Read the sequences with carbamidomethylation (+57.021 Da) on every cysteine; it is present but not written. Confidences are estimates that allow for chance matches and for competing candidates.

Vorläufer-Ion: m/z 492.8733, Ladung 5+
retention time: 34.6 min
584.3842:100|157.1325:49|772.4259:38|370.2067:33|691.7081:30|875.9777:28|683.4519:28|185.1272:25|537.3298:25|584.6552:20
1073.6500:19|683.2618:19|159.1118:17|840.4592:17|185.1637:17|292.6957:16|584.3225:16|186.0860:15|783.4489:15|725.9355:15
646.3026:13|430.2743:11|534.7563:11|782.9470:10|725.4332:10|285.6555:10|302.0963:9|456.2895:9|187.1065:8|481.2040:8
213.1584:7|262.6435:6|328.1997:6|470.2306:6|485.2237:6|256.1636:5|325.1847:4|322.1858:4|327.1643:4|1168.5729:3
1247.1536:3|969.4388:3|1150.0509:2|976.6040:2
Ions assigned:
157.1325	a2
159.1118	SV-28 internal
185.1272	b2
186.0860	AN internal
187.1065	SV internal
256.1636	b3
292.6957	y5^2+
302.0963	ADD internal
370.2067	b4
537.3298	y10^2+
584.3225	y16^3+
584.3842	y5
584.6552	y16^3+ isotope
683.4519	y6
725.4332	y13^2+
725.9355	y13^2+ isotope
782.9470	y14^2+
783.4489	y14^2+ isotope
840.4592	y15^2+
875.9777	y16^2+
976.6040	y9
1073.6500	y10
Assignment: ALANPGSVADDFTKPGHVVPLRAK, very likely
PTMs: none
Monoisotopic mass: 2459.3285 Da
Precursor mass error: +0.7 ppm
Intensity explained: 69%
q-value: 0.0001
From protein: Riboflavin biosynthesis protein RibBA (ribAB, I7GAE8)
Residues: 111-134
Taxon: Mycolicibacterium smegmatis
Observed mass: 2459.330 Da
Order not shown by the fragments: A1-L2, P5-V8, F12-K14, G16-V18, P20-K24

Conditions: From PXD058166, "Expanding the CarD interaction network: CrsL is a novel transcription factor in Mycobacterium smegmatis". The material is from Mycolicibacterium smegmatis. Recorded for this sample: material: cells; genotype: ApeB-FLAG; treatment: anhydrotetracycline induction; dose: 10 ng/mL anhydrotetracycline; time: stationary phase (24 h); medium: Middlebrook 7H9 with 0.2% glycerol and 0.05% Tween 80; extract: anti-FLAG immunoprecipitation eluate. The protease used was trypsin. Data were collected with HCD fragmentation on Orbitrap Fusion Lumos.